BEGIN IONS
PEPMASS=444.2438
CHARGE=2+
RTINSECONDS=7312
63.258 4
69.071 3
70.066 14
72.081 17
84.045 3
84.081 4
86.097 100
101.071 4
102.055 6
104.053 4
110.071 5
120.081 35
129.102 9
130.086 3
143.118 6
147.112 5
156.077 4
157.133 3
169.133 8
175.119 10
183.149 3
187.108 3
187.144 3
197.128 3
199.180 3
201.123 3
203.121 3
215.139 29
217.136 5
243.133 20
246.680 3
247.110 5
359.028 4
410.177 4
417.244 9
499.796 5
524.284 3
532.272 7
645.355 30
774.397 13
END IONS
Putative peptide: IELDLER
Match confidence: 0.99
PTMs: none | Observed mass: 886.473 Da
Explained peaks: 84.045 [imm. E-H2O]; 86.097 [imm. L/I]; 102.055 [imm. E]; 175.119 [y1]; 215.139 [a2]; 243.133 [b2]; 417.244 [y3]; 532.272 [y4]; 645.355 [y5]; 774.397 [y6]

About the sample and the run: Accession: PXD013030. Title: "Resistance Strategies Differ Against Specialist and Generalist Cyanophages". Conditions of this sample: organism: Synechococcus; treatment: cyanophage infection. For digestion, trypsin was used. MS instrument: Q Exactive | fragmentation: HCD.